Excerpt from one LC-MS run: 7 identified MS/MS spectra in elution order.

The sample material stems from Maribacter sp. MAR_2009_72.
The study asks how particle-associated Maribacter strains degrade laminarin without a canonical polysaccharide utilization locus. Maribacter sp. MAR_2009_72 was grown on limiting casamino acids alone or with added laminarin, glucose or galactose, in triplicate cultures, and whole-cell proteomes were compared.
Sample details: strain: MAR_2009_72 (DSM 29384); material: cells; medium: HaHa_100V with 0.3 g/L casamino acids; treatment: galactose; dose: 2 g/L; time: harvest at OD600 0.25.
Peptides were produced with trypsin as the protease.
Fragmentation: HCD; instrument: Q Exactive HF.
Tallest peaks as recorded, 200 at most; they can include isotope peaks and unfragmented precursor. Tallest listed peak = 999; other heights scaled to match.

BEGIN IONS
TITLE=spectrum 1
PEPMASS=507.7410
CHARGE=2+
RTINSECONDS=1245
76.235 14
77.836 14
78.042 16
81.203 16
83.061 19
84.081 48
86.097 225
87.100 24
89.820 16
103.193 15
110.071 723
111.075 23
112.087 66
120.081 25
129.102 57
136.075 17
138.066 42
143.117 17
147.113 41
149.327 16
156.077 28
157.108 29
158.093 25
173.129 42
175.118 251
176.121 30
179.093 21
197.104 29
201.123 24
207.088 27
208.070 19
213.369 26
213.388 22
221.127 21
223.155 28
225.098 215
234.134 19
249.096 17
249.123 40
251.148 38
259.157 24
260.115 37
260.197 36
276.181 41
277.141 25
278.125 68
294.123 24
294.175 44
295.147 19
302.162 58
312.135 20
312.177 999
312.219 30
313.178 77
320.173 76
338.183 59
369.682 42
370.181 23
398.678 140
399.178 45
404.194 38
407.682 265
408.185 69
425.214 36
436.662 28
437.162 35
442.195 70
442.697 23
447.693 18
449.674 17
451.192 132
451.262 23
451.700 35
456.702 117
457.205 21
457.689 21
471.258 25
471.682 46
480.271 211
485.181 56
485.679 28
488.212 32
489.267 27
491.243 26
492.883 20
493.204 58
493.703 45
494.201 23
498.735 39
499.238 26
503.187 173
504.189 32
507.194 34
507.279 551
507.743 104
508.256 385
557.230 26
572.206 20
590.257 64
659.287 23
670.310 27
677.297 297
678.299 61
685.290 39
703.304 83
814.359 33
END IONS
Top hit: LSHSYDHR
Probability: 99%
What each peak is:
* 86.097 = imm. L/I
* 87.100 = imm. L/I M+1
* 110.071 = imm. H
* 111.075 = imm. H M+1
* 112.087 = imm. R-17
* 136.075 = imm. Y
* 157.108 = y1-18
* 158.093 = y1-17
* 173.129 = a2
* 175.118 = y1
* 176.121 = y1 M+1
* 197.104 = int SH-28
* 201.123 = b2
* 207.088 = int SH-18
* 225.098 = int SH
* 295.147 = y2-17
* 312.177 = y2
* 313.178 = y2 M+1
* 320.173 = b3-18
* 338.183 = b3
* 398.678 = y6-18^2+
* 399.178 = y6-18^2+ M+1
* 407.682 = y6^2+
* 408.185 = y6^2+ M+1
* 425.214 = b4
* 442.195 = y7-18^2+
* 442.697 = y7-18^2+ M+1
* 451.192 = y7^2+
* 498.735 = p-18^2+
* 499.238 = p-18^2+ M+1
* 503.187 = int HSYD
* 504.189 = int HSYD M+1
* 507.743 = p^2+
* 590.257 = y4
* 659.287 = y5-18
* 677.297 = y5
* 678.299 = y5 M+1
* 685.290 = b6-18
* 703.304 = b6
* 814.359 = y6

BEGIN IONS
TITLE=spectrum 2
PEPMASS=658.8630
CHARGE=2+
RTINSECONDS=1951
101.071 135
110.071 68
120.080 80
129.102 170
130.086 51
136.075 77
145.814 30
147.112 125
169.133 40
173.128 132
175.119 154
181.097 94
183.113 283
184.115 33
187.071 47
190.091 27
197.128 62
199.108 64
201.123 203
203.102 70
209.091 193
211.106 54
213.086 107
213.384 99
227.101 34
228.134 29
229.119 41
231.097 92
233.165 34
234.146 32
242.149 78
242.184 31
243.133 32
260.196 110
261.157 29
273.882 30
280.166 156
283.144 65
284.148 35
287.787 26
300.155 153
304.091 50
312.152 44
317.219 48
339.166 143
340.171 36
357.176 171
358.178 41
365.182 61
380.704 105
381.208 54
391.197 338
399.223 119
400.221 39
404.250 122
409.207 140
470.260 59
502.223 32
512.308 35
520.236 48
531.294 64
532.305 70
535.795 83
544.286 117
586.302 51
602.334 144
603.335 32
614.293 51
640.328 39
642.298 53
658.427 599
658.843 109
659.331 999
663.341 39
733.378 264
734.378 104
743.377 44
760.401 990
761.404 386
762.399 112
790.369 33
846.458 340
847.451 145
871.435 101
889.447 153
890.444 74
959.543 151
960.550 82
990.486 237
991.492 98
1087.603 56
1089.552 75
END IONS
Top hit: EVQLLMANNKR at M+1
Probability: 99%
What each peak is:
* 101.071 = imm. Q
* 175.119 = y1
* 201.123 = a2
* 211.106 = b2-18
* 229.119 = b2
* 339.166 = b3-18
* 340.171 = b3-18 M+1
* 357.176 = b3
* 358.178 = b3 M+1
* 470.260 = b4
* 531.294 = y4
* 535.795 = y9-17^2+
* 602.334 = y5
* 603.335 = y5 M+1
* 733.378 = y6
* 734.378 = y6 M+1
* 846.458 = y7
* 959.543 = y8
* 960.550 = y8 M+1
* 1087.603 = y9

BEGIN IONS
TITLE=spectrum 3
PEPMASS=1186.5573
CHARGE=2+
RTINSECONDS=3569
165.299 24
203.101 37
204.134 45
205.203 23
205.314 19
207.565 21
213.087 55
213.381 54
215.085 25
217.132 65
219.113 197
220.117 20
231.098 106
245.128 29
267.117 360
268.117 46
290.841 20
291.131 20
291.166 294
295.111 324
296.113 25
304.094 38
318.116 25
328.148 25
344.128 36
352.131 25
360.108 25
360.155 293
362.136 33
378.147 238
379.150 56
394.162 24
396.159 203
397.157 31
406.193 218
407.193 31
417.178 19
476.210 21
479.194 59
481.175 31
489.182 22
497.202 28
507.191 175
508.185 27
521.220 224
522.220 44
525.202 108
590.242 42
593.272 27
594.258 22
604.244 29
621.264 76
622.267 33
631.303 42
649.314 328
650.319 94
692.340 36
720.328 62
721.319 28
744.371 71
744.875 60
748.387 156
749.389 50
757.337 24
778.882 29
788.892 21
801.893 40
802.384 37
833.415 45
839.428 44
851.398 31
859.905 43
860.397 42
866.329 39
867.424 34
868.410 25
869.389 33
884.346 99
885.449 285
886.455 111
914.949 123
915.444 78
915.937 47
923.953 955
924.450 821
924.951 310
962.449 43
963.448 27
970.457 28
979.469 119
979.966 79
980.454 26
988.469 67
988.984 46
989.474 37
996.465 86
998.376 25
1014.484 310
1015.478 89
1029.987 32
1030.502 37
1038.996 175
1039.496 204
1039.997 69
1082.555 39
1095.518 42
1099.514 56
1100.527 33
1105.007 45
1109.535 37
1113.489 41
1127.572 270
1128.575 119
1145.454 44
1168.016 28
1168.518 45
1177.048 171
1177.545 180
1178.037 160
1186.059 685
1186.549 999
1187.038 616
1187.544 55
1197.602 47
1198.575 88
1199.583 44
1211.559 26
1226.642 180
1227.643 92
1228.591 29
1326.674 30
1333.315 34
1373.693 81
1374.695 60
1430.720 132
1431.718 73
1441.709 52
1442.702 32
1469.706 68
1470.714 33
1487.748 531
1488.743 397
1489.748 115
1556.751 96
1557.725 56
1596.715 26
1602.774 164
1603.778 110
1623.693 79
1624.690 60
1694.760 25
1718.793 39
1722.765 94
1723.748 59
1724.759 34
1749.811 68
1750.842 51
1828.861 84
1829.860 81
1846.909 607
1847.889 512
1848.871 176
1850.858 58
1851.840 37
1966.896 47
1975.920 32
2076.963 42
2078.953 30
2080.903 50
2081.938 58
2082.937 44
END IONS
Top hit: YMTEPFDGGFVIEHVKDDSGK at M+1
Probability: 99%
What each peak is:
* 203.101 = int TE-28
* 204.134 = y2
* 213.087 = int TE-18
* 217.132 = int PF-28
* 231.098 = int TE
* 245.128 = int PF
* 267.117 = a2
* 268.117 = a2 M+1
* 291.166 = y3
* 295.111 = b2
* 296.113 = b2 M+1
* 328.148 = int TEP
* 344.128 = int MTE-18
* 360.155 = int PFD
* 362.136 = int MTE
* 378.147 = b3-18
* 379.150 = b3-18 M+1
* 396.159 = b3
* 406.193 = y4
* 407.193 = y4 M+1
* 417.178 = int PFDG
* 497.202 = a4
* 507.191 = b4-18
* 521.220 = y5
* 522.220 = y5 M+1
* 525.202 = b4
* 604.244 = b5-18
* 621.264 = int PFDGGF
* 622.267 = int PFDGGF M+1
* 631.303 = y6-18
* 649.314 = y6
* 650.319 = y6 M+1
* 744.371 = y14^2+
* 744.875 = y14^2+ M+1
* 748.387 = y7
* 749.389 = y7 M+1
* 801.893 = y15^2+
* 866.329 = b7-18
* 867.424 = y8-18
* 868.410 = y8-17
* 884.346 = b7
* 885.449 = y8
* 886.455 = y8 M+1
* 914.949 = y17-18^2+
* 915.444 = y17-18^2+ M+1
* 923.953 = y17^2+
* 924.450 = y17^2+ M+1
* 924.951 = y17^2+ M+2
* 979.469 = y18-18^2+
* 979.966 = y18-18^2+ M+1
* 988.469 = y18^2+
* 996.465 = y9-18
* 998.376 = b9
* 1014.484 = y9
* 1029.987 = y19-18^2+
* 1030.502 = y19-17^2+
* 1038.996 = y19^2+
* 1039.496 = y19^2+ M+1
* 1039.997 = y19^2+ M+2
* 1095.518 = y20-18^2+
* 1109.535 = y10-18
* 1127.572 = y10
* 1128.575 = y10 M+1
* 1145.454 = b10
* 1177.048 = p-18^2+
* 1177.545 = p-18^2+ M+1
* 1178.037 = p-18^2+ M+2
* 1226.642 = y11
* 1227.643 = y11 M+1
* 1373.693 = y12
* 1374.695 = y12 M+1
* 1430.720 = y13
* 1431.718 = y13 M+1
* 1487.748 = y14
* 1488.743 = y14 M+1
* 1489.748 = y14 M+2
* 1602.774 = y15
* 1603.778 = y15 M+1
* 1623.693 = b14
* 1624.690 = b14 M+1
* 1722.765 = b15
* 1749.811 = y16
* 1828.861 = y17-18
* 1829.860 = y17-18 M+1
* 1846.909 = y17
* 1850.858 = b16
* 1975.920 = y18
* 2076.963 = y19
* 2080.903 = b18

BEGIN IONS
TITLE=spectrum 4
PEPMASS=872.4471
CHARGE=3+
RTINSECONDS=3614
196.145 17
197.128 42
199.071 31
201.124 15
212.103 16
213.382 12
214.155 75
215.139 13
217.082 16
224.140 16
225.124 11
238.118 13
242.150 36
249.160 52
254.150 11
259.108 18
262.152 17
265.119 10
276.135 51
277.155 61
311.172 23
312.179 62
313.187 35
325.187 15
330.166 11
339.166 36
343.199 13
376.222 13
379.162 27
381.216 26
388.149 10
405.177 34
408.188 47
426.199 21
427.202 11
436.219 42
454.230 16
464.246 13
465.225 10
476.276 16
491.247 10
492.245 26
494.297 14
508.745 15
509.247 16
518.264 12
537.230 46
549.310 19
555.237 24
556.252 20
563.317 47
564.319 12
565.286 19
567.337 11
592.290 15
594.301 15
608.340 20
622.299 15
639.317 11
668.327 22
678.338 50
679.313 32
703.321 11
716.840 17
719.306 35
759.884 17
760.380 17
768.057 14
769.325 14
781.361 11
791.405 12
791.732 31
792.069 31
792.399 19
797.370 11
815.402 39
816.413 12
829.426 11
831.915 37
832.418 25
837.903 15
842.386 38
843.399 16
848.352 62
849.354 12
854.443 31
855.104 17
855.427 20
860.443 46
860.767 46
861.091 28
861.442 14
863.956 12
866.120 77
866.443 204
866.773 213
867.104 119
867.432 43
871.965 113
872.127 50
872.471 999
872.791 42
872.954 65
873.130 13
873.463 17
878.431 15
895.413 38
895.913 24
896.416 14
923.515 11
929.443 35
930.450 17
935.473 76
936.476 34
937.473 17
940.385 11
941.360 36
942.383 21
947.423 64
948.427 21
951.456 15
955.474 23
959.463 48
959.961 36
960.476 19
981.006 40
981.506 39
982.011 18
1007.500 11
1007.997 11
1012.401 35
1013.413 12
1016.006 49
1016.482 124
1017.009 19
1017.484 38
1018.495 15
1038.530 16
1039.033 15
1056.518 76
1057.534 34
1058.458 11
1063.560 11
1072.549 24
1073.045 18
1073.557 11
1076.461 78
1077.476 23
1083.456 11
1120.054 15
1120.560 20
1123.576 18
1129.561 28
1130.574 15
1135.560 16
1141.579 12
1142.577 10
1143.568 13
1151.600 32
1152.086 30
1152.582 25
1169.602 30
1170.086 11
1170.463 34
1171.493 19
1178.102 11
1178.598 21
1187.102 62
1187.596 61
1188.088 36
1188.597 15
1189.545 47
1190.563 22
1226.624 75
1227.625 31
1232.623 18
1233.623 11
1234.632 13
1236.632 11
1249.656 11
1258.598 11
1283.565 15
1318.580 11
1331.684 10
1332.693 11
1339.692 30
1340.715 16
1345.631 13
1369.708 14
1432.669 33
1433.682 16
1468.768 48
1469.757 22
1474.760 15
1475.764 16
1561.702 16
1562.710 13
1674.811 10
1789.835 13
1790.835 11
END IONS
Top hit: QLAGTILKDIESSELSNHDSSTLR at M+1
Probability: 99%
What each peak is:
* 214.155 = a2
* 224.140 = b2-18
* 225.124 = b2-17
* 242.150 = b2
* 313.187 = b3
* 330.166 = int IES
* 343.199 = int LAGT
* 454.230 = b5-17
* 465.225 = y8^2+
* 476.276 = y4
* 508.745 = y9^2+
* 509.247 = y9^2+ M+1
* 563.317 = y5
* 564.319 = y5 M+1
* 565.286 = y10^2+
* 678.338 = y6
* 716.840 = y13^2+
* 768.057 = y21^3+
* 781.361 = y14^2+
* 791.732 = y22^3+
* 792.069 = y22^3+ M+1
* 792.399 = y22^3+ M+2
* 815.402 = y7
* 829.426 = y23^3+
* 837.903 = y15^2+
* 866.120 = p-18^3+
* 866.443 = p-17^3+
* 866.773 = p-17^3+ M+1
* 867.104 = p-17^3+ M+2
* 867.432 = p-17^3+ M+3
* 895.413 = y16^2+
* 895.913 = y16^2+ M+1
* 896.416 = y16^2+ M+2
* 923.515 = b9-17
* 929.443 = y8
* 930.450 = y8 M+1
* 959.463 = y17^2+
* 959.961 = y17^2+ M+1
* 1007.500 = y18-17^2+
* 1007.997 = y18-17^2+ M+1
* 1016.006 = y18^2+
* 1016.482 = y9
* 1017.484 = y9 M+1
* 1018.495 = y9 M+2
* 1072.549 = y19^2+
* 1073.045 = y19^2+ M+1
* 1073.557 = y19^2+ M+2
* 1129.561 = y10
* 1130.574 = y10 M+1
* 1151.600 = y21^2+
* 1178.102 = y22-18^2+
* 1178.598 = y22-17^2+
* 1187.102 = y22^2+
* 1187.596 = y22^2+ M+1
* 1188.088 = y22^2+ M+2
* 1188.597 = y22^2+ M+3
* 1234.632 = y23-18^2+
* 1258.598 = y11
* 1345.631 = y12
* 1432.669 = y13
* 1433.682 = y13 M+1
* 1468.768 = b14-17
* 1561.702 = y14
* 1562.710 = y14 M+1
* 1674.811 = y15
* 1789.835 = y16
* 1790.835 = y16 M+1

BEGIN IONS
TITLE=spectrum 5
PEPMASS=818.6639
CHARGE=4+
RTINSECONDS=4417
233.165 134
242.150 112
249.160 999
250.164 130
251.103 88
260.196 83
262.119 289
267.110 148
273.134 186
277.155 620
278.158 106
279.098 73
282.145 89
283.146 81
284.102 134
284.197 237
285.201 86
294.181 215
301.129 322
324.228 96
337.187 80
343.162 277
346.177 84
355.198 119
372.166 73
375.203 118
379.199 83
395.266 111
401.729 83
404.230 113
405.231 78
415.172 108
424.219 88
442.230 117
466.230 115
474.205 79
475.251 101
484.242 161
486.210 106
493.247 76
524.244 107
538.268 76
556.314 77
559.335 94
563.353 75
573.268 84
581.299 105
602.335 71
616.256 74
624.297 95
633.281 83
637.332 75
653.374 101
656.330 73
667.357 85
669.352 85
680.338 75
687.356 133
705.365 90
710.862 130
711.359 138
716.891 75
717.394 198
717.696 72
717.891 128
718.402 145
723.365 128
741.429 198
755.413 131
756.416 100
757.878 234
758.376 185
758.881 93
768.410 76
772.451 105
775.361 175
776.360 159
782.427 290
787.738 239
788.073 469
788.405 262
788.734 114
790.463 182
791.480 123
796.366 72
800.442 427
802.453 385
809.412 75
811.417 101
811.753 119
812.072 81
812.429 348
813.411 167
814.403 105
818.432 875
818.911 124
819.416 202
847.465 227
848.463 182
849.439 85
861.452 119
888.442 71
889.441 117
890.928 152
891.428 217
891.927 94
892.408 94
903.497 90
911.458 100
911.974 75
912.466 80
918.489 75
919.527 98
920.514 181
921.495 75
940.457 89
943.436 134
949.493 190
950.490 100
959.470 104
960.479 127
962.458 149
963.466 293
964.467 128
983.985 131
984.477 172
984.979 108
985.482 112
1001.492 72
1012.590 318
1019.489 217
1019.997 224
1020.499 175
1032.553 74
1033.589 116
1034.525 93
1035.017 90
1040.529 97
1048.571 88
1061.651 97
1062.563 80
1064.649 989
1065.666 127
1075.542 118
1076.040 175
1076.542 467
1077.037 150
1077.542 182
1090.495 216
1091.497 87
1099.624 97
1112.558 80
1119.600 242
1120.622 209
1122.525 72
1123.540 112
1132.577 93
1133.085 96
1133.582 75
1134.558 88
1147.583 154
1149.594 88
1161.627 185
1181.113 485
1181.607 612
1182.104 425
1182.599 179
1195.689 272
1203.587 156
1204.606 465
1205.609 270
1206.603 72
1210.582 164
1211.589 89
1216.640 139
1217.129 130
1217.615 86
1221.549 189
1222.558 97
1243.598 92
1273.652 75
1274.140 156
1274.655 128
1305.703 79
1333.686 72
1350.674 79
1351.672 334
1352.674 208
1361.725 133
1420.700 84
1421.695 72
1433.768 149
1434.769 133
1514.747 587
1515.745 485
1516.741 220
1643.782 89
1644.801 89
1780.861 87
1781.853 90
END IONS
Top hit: YLFNWNAPIIASVHEPGTFYHGAQYVFK at M+2
Probability: 90%
Close rivals: YLFNWN[Deamidated]APIIASVHEPGTFYHGAQYVFK at M+1 (5%)
What each peak is, assuming the first:
* 249.160 = a2
* 250.164 = a2 M+1
* 277.155 = b2
* 278.158 = b2 M+1
* 294.181 = y2
* 324.228 = int PII
* 372.166 = int WNA
* 375.203 = int LFN
* 395.266 = int APII
* 415.172 = int NWN
* 424.219 = b3
* 475.251 = y8^2+
* 486.210 = int NWNA
* 538.268 = b4
* 556.314 = y4
* 656.330 = y17^3+
* 667.357 = y5-17
* 717.696 = y19^3+
* 755.413 = y6
* 756.416 = y6 M+1
* 757.878 = y13^2+
* 758.376 = y13^2+ M+1
* 758.881 = y13^2+ M+2
* 787.738 = y21^3+
* 788.073 = y21^3+ M+1
* 788.405 = y21^3+ M+2
* 788.734 = y21^3+ M+3
* 811.417 = y22^3+
* 811.753 = y22^3+ M+1
* 812.429 = y7
* 849.439 = y23^3+
* 890.928 = y15^2+
* 891.428 = b7-18
* 892.408 = b7-17
* 911.458 = y24^3+
* 940.457 = y16^2+
* 949.493 = y8
* 950.490 = y8 M+1
* 983.985 = y17^2+
* 1019.489 = y18^2+
* 1019.997 = y18^2+ M+1
* 1020.499 = y18^2+ M+2
* 1076.040 = y19^2+
* 1076.542 = y19^2+ M+1
* 1077.037 = y19^2+ M+2
* 1077.542 = y19^2+ M+3
* 1112.558 = y9
* 1132.577 = y20^2+
* 1133.085 = y20^2+ M+1
* 1133.582 = y20^2+ M+2
* 1181.113 = y21^2+
* 1181.607 = y21^2+ M+1
* 1182.104 = y21^2+ M+2
* 1182.599 = y21^2+ M+3
* 1216.640 = y22^2+
* 1273.652 = y23^2+
* 1514.747 = y13
* 1515.745 = y13 M+1
* 1516.741 = y13 M+2
* 1643.782 = y14
* 1780.861 = y15
* 1781.853 = y15 M+1

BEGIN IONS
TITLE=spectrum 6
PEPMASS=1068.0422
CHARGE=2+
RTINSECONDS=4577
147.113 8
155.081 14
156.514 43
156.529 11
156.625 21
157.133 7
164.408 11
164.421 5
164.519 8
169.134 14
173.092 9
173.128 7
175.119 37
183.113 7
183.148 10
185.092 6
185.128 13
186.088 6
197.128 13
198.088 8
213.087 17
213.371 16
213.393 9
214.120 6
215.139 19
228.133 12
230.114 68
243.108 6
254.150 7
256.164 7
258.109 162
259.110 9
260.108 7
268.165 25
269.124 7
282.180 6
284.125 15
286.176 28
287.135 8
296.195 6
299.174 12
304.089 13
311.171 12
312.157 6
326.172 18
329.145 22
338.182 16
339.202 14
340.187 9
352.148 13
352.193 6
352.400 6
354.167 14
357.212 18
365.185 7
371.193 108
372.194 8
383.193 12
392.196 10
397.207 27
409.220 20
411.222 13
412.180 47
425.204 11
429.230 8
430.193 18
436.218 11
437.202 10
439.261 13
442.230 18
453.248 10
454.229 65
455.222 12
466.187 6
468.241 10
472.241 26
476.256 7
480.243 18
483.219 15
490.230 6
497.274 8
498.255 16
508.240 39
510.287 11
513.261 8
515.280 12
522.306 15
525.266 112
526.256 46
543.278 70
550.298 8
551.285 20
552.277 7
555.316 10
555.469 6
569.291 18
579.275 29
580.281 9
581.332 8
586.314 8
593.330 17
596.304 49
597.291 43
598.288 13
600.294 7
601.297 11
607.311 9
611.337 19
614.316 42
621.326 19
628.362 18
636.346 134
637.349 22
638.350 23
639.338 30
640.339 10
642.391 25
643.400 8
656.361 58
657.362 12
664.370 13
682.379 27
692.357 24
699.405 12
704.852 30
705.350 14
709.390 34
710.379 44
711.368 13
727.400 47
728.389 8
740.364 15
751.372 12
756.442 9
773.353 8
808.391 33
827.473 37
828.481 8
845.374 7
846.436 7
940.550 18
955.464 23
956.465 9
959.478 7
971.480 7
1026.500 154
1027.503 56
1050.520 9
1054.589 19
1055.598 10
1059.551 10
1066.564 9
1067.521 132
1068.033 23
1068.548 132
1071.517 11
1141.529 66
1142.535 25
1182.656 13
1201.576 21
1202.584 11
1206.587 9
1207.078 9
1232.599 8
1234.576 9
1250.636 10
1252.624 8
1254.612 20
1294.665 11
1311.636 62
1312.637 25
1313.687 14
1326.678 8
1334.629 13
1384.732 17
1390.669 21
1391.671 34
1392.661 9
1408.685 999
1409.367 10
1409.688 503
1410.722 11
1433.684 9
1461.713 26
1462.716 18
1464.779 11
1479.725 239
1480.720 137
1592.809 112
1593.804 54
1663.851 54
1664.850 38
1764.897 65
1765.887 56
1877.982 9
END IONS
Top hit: NE[Methyl]ITALAPGIDAFGDNIAYR
Probability: 90%
What each peak is:
* 155.081 = int PG
* 157.133 = int AL-28
* 173.092 = int TA
* 175.119 = y1
* 185.128 = int AL
* 197.128 = int IT-18
* 215.139 = int IT
* 228.133 = int NI
* 230.114 = a2
* 256.164 = int ALA
* 258.109 = b2
* 259.110 = b2 M+1
* 268.165 = int PGI
* 282.180 = int LAP
* 286.176 = int ITA
* 299.174 = int NIA
* 338.182 = y2
* 339.202 = int LAPG
* 354.167 = b3-17
* 357.212 = int TALA
* 371.193 = b3
* 372.194 = b3 M+1
* 383.193 = int PGID
* 392.196 = y3-17
* 409.220 = y3
* 454.229 = b4-18
* 472.241 = b4
* 515.280 = a5
* 522.306 = y4
* 525.266 = b5-18
* 526.256 = b5-17
* 543.278 = b5
* 601.297 = int PGIDAF
* 628.362 = a6
* 636.346 = y5
* 637.349 = y5 M+1
* 638.350 = b6-18
* 639.338 = b6-17
* 640.339 = b6-17 M+1
* 656.361 = b6
* 657.362 = b6 M+1
* 699.405 = a7
* 704.852 = y13^2+
* 705.350 = y13^2+ M+1
* 709.390 = b7-18
* 710.379 = b7-17
* 727.400 = b7
* 740.364 = y14^2+
* 751.372 = y6
* 808.391 = y7
* 955.464 = y8
* 956.465 = y8 M+1
* 1026.500 = y9
* 1027.503 = y9 M+1
* 1141.529 = y10
* 1142.535 = y10 M+1
* 1254.612 = y11
* 1311.636 = y12
* 1312.637 = y12 M+1
* 1390.669 = y13-18
* 1391.671 = y13-17
* 1408.685 = y13
* 1409.688 = y13 M+1
* 1461.713 = y14-18
* 1462.716 = y14-18 M+1
* 1479.725 = y14
* 1480.720 = y14 M+1
* 1592.809 = y15
* 1593.804 = y15 M+1
* 1663.851 = y16
* 1664.850 = y16 M+1
* 1764.897 = y17
* 1765.887 = y17 M+1
* 1877.982 = y18

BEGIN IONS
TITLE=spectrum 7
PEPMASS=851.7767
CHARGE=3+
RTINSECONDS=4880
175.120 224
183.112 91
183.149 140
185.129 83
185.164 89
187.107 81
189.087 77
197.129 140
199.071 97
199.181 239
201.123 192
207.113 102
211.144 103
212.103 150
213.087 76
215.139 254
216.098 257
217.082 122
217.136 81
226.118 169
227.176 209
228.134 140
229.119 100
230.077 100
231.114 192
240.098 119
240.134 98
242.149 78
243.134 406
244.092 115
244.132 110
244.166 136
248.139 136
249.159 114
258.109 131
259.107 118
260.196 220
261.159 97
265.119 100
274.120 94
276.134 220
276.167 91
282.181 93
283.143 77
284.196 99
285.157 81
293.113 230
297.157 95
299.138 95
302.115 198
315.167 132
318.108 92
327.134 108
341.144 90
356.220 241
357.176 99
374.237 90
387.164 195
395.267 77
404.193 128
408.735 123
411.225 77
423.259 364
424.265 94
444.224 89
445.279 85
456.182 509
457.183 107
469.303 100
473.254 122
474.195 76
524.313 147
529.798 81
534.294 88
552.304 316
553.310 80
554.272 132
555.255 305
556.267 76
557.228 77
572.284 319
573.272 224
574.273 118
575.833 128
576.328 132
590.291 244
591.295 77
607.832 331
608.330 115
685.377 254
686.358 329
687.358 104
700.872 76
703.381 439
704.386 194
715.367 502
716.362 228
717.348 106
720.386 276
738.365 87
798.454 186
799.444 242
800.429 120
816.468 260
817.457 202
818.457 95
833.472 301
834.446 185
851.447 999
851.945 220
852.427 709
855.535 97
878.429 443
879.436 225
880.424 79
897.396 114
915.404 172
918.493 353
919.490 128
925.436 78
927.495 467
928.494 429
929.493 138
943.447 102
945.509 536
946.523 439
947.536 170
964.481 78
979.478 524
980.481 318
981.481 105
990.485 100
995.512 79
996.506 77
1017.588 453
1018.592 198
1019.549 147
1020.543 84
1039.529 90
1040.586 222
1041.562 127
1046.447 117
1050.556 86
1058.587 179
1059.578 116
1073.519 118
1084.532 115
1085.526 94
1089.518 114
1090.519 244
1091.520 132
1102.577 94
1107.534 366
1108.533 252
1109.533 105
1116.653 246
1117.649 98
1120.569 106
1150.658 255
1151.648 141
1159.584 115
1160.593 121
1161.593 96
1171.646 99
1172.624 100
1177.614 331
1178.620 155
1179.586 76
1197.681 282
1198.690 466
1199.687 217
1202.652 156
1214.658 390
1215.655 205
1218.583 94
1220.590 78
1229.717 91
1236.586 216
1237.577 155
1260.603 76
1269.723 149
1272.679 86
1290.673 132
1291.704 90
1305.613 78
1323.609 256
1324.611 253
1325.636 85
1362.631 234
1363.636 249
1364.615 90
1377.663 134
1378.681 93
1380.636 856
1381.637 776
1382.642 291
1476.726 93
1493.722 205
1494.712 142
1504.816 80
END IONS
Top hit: QFQSVLLELLGSEQTYYEYIK at M+2
Probability: 99%
What each peak is:
* 187.107 = int SV
* 189.087 = int SE-28
* 199.071 = int SE-18
* 199.181 = int LL-28
* 215.139 = int LE-28
* 216.098 = int QS
* 217.082 = int SE
* 227.176 = int LL
* 240.098 = int EQ-18
* 243.134 = int LE
* 248.139 = a2
* 258.109 = int EQ
* 259.107 = b2-17
* 260.196 = y2
* 265.119 = int TY
* 276.134 = b2
* 284.196 = int LLG
* 293.113 = int YE
* 297.157 = int QSV-18
* 299.138 = int YY-28
* 315.167 = int QSV
* 327.134 = int YY
* 356.220 = int LLE
* 387.164 = b3-17
* 404.193 = b3
* 423.259 = y3
* 424.265 = y3 M+1
* 469.303 = int LLEL
* 474.195 = b4-17
* 534.294 = y4-18
* 552.304 = y4
* 553.310 = y4 M+1
* 554.272 = y8^2+
* 557.228 = int TYYE
* 572.284 = b5-18
* 573.272 = b5-17
* 574.273 = b5-17 M+1
* 590.291 = b5
* 591.295 = b5 M+1
* 685.377 = b6-18
* 686.358 = b6-17
* 687.358 = b6-17 M+1
* 703.381 = b6
* 704.386 = b6 M+1
* 715.367 = y5
* 738.365 = y12-18^2+
* 798.454 = b7-18
* 799.444 = b7-17
* 816.468 = b7
* 878.429 = y6
* 879.436 = y6 M+1
* 927.495 = b8-18
* 928.494 = b8-18 M+1
* 929.493 = b8-18 M+2
* 945.509 = b8
* 979.478 = y7
* 980.481 = y7 M+1
* 981.481 = y7 M+2
* 1040.586 = b9-18
* 1041.562 = b9-17
* 1058.587 = b9
* 1089.518 = y8-18
* 1090.519 = y8-17
* 1091.520 = y8-17 M+1
* 1107.534 = y8
* 1108.533 = y8 M+1
* 1109.533 = y8 M+2
* 1218.583 = y9-18
* 1236.586 = y9
* 1305.613 = y10-18
* 1323.609 = y10
* 1324.611 = y10 M+1
* 1362.631 = y11-18
* 1363.636 = y11-18 M+1
* 1380.636 = y11
* 1381.637 = y11 M+1
* 1382.642 = y11 M+2
* 1493.722 = y12
* 1494.712 = y12 M+1